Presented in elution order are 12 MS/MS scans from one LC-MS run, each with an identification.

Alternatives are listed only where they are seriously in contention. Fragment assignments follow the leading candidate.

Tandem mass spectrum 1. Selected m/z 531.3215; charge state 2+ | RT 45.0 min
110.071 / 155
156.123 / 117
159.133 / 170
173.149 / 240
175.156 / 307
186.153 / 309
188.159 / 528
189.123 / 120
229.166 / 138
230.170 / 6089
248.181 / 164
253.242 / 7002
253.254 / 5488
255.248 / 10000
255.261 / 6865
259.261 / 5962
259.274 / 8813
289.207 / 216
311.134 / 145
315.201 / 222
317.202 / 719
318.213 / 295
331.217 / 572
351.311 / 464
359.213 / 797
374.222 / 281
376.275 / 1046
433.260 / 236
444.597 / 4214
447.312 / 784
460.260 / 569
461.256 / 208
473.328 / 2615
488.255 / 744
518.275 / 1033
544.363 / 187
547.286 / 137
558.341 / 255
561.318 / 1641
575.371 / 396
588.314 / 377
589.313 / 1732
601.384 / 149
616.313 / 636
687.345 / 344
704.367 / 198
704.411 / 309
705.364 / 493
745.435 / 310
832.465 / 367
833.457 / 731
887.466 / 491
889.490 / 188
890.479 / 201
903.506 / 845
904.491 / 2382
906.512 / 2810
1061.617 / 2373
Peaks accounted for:
376.275	y1
473.328	y2
544.363	y3
601.384	y4
745.435	y6
317.202	b1
374.222	b2
461.256	b3
518.275	b4
589.313	b5
289.207	a1
433.260	a3
561.318	a5
230.170	cleaved tag
Call: (+229.16)-SGSGAPK(+229.16) (fairly confident, 90%)

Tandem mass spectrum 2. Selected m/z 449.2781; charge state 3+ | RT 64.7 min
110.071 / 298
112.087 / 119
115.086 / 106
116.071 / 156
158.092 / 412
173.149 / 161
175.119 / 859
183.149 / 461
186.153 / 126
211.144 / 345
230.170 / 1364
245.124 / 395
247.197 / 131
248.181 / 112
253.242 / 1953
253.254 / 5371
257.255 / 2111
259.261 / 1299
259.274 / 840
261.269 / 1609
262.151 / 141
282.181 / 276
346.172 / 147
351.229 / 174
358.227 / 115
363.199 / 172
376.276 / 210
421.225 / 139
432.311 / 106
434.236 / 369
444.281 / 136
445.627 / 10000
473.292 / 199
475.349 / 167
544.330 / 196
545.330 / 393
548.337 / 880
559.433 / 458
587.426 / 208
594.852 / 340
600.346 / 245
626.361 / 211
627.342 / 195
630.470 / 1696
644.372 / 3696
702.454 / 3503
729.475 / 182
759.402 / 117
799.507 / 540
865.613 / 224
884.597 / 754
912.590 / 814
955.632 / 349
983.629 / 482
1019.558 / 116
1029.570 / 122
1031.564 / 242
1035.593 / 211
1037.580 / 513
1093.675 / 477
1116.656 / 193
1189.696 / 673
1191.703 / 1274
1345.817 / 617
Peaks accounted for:
175.119	y1
262.151	y2
363.199	y3
434.236	y4
644.372	y6
759.402	y7
587.426	b1
702.454	b2
799.507	b3
912.590	b4
983.629	b5
158.092	y1-NH3
245.124	y2-NH3
346.172	y3-NH3
626.361	y6-H2O
627.342	y6-NH3
559.433	a1
884.597	a4
955.632	a5
1345.817	precursor
282.181	internal-PLA
112.087	imm R-NH3
230.170	cleaved tag
Call: (+229.16)-K(+229.16)DPLATSR (confident, 99%)

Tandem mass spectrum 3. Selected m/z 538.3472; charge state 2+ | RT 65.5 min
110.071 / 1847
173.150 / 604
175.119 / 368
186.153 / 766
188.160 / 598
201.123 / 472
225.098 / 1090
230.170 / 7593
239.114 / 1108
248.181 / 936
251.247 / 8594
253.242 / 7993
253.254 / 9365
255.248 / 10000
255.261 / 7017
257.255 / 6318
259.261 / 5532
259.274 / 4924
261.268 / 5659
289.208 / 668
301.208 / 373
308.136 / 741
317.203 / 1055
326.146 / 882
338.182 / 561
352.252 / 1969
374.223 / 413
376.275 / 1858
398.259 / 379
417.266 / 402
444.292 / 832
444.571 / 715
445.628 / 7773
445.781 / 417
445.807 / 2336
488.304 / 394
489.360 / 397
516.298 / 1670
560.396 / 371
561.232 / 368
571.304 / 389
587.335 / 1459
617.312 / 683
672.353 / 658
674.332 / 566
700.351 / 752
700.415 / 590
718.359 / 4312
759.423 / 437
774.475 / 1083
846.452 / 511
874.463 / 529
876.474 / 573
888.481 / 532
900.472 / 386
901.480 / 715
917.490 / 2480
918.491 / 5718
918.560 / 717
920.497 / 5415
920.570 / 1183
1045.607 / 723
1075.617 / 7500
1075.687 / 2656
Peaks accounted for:
376.275	y1
489.360	y2
560.396	y3
317.203	b1
374.223	b2
516.298	b4
587.335	b5
700.415	b6
289.208	a1
417.266	a3
488.304	a4
1075.687	precursor
230.170	cleaved tag
Call: (+229.16)-SGAAAIK(+229.16) (fairly confident, 90%)

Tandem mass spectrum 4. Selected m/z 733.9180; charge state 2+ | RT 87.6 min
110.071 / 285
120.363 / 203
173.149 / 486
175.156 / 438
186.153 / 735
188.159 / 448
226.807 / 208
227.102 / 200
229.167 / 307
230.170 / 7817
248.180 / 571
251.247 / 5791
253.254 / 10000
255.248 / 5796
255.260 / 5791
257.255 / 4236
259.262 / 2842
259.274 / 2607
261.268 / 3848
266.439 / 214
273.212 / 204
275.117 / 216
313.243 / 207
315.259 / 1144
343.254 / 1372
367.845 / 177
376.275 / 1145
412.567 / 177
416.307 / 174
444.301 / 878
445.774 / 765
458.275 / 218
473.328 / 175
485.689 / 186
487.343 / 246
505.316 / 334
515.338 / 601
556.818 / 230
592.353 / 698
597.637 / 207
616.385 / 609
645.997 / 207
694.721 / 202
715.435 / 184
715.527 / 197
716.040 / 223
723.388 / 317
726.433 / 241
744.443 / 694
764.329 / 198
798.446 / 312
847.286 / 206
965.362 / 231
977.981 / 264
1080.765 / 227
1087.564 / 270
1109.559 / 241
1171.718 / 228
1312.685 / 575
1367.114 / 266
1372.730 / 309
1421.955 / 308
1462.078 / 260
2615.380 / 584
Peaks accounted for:
376.275	y1
505.316	y2
592.353	y3
723.388	y4
343.254	b1
444.301	b2
515.338	b3
616.385	b4
744.443	b5
726.433	b5-H2O
315.259	a1
416.307	a2
487.343	a3
230.170	cleaved tag
Call: (+229.16)-ITATQMSEK(+229.16) (fairly confident, 90%)

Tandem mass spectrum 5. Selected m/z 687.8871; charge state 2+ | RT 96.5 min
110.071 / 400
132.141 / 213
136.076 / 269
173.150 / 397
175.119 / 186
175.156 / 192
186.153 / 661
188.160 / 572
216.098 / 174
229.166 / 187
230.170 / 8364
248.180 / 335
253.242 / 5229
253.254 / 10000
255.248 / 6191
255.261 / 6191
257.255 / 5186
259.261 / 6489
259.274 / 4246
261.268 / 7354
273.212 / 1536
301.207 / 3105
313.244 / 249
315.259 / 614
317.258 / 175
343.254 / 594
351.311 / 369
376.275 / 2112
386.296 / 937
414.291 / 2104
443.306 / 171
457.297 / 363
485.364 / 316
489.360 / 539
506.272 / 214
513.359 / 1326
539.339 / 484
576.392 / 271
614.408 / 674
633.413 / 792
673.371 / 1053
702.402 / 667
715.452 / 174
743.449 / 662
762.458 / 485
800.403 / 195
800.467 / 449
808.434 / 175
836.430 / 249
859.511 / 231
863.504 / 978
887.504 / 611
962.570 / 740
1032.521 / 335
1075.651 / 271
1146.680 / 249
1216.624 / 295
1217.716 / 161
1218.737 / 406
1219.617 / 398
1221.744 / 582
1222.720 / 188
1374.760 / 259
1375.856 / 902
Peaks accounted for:
376.275	y1
539.339	y2
702.402	y3
1032.521	y6
343.254	b1
457.297	b2
673.371	b4
836.430	b5
800.403	y4-NH3
315.259	a1
808.434	a5
1374.760	precursor
136.076	imm Y
230.170	cleaved tag
Call: (+229.16)-INTDYYK(+229.16) (fairly confident, 90%)
Likely co-fragmented peptide: (+229.16)-AIVTEGSIK(+229.16), charge 2, m/z 688.43; its peaks: b2 414.291, y2 489.360, b3 513.359, y3 576.392, b4 614.408, y4 633.413, b5 743.449, y5 762.458, b6 800.467, y6 863.504, b7 887.504, y7 962.570, y8 1075.651

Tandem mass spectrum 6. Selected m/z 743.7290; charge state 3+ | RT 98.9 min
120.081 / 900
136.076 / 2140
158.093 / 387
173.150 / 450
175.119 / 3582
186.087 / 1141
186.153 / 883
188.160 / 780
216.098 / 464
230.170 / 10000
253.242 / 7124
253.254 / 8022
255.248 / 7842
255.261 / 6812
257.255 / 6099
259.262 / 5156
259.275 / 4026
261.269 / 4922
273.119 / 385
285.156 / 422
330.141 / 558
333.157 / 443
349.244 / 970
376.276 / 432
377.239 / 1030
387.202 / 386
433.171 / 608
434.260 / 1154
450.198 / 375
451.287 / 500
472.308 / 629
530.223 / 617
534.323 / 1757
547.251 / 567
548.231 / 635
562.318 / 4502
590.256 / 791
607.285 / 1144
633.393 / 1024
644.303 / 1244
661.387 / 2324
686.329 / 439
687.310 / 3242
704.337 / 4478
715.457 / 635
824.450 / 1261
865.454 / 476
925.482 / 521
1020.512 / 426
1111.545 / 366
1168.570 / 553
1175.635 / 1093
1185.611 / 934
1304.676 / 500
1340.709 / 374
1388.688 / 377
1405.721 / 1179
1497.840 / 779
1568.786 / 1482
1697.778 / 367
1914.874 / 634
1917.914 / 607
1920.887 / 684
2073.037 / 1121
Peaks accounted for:
175.119	y1
607.285	y5
704.337	y6
1175.635	y9
1304.676	y10
1405.721	y11
1568.786	y12
377.239	b1
434.260	b2
562.318	b3
661.387	b4
824.450	b5
1168.570	b9
158.093	y1-NH3
273.119	y2-NH3
590.256	y5-NH3
686.329	y6-H2O
687.310	y6-NH3
1388.688	y11-NH3
349.244	a1
534.323	a3
633.393	a4
285.156	internal-GQV
433.171	internal-PGYD
472.308	internal-GGK(+229.16)
530.223	internal-PPGYD
120.081	imm F
136.076	imm Y
230.170	cleaved tag
Call: (+229.16)-FGQVYTEGGK(+229.16)PPGYDR (confident, 99%)

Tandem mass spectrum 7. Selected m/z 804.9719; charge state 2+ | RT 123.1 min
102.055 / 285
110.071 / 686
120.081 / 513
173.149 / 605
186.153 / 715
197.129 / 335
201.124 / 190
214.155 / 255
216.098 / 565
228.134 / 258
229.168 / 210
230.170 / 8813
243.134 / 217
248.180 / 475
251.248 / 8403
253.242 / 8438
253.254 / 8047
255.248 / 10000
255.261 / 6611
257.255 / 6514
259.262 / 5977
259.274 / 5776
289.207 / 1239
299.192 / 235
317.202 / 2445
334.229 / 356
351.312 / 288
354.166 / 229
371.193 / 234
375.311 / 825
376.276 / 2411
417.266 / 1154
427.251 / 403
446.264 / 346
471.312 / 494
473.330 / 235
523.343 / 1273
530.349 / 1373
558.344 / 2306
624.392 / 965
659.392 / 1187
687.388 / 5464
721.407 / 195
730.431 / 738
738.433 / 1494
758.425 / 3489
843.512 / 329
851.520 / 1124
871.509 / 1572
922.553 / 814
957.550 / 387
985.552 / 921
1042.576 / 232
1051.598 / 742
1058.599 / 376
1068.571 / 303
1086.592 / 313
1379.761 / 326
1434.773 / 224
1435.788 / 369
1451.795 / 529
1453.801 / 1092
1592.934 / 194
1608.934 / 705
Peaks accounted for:
376.276	y1
523.343	y2
624.392	y3
738.433	y4
851.520	y5
922.553	y6
1051.598	y7
317.202	b1
558.344	b3
687.388	b4
758.425	b5
871.509	b6
985.552	b7
1086.592	b8
721.407	y4-NH3
427.251	b2-H2O
289.207	a1
417.266	a2
530.349	a3
659.392	a4
730.431	a5
843.512	a6
957.550	a7
1058.599	a8
1608.934	precursor
371.193	internal-QLE
102.055	imm E
120.081	imm F
230.170	cleaved tag
Call: (+229.16)-SQLEALNTFK(+229.16) (confident, 99%)

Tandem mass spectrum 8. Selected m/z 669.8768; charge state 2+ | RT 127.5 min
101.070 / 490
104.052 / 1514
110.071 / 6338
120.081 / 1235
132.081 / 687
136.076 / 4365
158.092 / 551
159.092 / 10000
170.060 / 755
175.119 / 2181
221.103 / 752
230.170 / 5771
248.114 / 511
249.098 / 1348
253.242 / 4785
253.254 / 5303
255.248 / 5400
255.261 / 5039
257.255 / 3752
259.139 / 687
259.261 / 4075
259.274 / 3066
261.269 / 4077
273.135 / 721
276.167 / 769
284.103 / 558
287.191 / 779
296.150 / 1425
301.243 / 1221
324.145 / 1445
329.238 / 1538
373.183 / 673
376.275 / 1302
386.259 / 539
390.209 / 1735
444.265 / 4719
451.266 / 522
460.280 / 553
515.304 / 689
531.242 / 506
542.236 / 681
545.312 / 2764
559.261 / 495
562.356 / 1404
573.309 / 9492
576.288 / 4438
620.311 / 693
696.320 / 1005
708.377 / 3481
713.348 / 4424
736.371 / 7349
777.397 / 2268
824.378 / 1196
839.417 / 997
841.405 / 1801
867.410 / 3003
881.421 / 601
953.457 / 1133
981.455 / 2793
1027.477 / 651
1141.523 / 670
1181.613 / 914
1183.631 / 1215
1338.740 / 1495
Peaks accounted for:
376.275	y1
562.356	y2
287.191	b1
386.259	b2
515.304	b3
777.397	b5
1338.740	precursor
120.081	imm F
159.092	imm W
230.170	cleaved tag
Call: (+229.16)-GVEFDWK(+229.16) (fairly confident, 90%)
Likely co-fragmented peptide: (+229.16)-VDEYMNWQHWNTR, charge 3, m/z 669.98; its peaks: y1 175.119, y2 276.167, y3 390.209, b2 444.265, b3 573.309, y4 576.288, y5 713.348, b4 736.371, y6 841.405, b5 867.410, b6 981.455, y8 1141.523

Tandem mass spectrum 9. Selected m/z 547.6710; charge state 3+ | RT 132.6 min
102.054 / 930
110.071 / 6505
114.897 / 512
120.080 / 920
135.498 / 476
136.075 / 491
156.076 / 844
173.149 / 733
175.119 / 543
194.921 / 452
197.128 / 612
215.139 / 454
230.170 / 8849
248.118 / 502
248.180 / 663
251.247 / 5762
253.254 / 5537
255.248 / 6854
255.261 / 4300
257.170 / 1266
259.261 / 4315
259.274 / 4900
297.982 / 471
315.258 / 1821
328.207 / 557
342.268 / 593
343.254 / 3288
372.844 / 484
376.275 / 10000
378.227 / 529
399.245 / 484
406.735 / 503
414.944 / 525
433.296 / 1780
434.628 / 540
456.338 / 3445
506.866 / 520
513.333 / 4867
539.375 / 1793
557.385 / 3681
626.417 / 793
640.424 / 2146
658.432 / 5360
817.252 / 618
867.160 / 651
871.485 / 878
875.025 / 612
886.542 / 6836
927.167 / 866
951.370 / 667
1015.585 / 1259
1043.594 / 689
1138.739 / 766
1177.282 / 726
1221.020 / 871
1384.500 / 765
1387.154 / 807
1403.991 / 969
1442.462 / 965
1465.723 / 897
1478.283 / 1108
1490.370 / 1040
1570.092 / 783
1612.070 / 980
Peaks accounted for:
376.275	y1
513.333	y2
257.170	y2++
626.417	y3
343.254	b1
456.338	b2
557.385	b3
658.432	b4
886.542	b6
1015.585	b7
539.375	b3-H2O
640.424	b4-H2O
315.258	a1
197.128	internal-LT-H2O
215.139	internal-LT
102.054	imm E
110.071	imm H
230.170	cleaved tag
Call: (+229.16)-LLTTLDELHK(+229.16) (confident, 99%)

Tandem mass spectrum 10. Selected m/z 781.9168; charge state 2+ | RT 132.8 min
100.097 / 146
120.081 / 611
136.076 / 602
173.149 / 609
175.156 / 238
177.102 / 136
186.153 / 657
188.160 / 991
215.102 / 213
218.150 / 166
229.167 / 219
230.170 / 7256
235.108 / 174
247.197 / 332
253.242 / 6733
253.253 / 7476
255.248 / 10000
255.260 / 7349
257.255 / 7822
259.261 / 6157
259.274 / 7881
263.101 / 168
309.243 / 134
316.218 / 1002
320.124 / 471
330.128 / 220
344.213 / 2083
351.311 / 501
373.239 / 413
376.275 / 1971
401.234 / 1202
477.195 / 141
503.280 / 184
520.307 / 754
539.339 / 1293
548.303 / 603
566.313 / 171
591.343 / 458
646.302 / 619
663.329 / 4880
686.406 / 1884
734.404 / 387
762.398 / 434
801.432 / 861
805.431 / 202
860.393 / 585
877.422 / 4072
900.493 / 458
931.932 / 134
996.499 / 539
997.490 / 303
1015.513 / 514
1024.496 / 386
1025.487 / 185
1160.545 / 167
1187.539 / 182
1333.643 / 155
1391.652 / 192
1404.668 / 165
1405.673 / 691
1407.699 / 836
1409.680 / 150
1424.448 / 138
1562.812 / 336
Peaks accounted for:
376.275	y1
539.339	y2
686.406	y3
801.432	y4
900.493	y5
344.213	b1
401.234	b2
548.303	b3
663.329	b4
762.398	b5
877.422	b6
1024.496	b7
646.302	b4-NH3
860.393	b6-NH3
316.218	a1
373.239	a2
520.307	a3
734.404	a5
996.499	a7
1562.812	precursor
320.124	internal-GFD
330.128	internal-DVD
477.195	internal-FDVD
120.081	imm F
136.076	imm Y
230.170	cleaved tag
Call: (+229.16)-NGFDVDFYK(+229.16) (confident, 99%)

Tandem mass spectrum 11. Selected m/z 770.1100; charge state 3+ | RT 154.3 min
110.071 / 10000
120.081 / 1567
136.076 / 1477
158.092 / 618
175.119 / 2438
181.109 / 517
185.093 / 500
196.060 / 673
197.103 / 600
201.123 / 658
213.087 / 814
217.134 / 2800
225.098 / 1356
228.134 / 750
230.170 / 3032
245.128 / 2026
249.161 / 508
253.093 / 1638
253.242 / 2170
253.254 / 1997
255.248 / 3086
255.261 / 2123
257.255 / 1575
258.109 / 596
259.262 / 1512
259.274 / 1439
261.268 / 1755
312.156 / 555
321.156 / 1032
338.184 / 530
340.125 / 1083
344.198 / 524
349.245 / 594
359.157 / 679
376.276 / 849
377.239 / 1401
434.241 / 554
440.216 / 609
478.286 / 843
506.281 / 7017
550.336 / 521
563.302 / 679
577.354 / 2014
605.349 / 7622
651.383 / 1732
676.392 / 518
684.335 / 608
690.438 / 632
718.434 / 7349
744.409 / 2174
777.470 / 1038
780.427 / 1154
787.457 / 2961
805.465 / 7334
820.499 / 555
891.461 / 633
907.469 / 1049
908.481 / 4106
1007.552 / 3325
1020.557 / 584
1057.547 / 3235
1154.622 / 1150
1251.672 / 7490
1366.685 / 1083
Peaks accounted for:
376.276	y1
820.499	y5
744.409	b5
907.469	b6
1020.557	b7
136.076	imm Y
230.170	cleaved tag
Call: (+229.16)-LQSGEYIALGQVETTLK(+229.16) (fairly confident, 90%)
Likely co-fragmented peptide: (+229.16)-FEVLSHDPFVQETVLYR, charge 3, m/z 770.08; its peaks: y1 175.119, y2 338.184, b2 506.281, y4 550.336, b3 605.349, y5 651.383, b4 718.434, y6 780.427, b5 805.465, y7 908.481, y8 1007.552, b7 1057.547, y9 1154.622, y10 1251.672

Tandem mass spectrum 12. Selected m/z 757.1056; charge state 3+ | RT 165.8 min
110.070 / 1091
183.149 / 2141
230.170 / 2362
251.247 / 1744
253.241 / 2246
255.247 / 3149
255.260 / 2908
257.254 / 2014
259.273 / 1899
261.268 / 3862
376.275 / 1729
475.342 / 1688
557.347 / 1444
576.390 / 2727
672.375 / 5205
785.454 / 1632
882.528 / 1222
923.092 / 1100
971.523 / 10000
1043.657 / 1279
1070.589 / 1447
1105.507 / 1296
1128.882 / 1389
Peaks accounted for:
376.275	y1
475.342	y2
576.390	y3
557.347	b3
672.375	b4
785.454	b5
971.523	b7
1070.589	b8
230.170	cleaved tag
Call: (+229.16)-VEVDLADVPIGENLTVK(+229.16) (confident, 99%)

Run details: Organism(s): Mytilus galloprovincialis. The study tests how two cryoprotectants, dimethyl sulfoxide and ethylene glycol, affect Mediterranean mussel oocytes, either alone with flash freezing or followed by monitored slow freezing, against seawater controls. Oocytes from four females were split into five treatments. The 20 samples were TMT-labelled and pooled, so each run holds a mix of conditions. Proteolysis: trypsin. Run on LTQ Orbitrap Elite.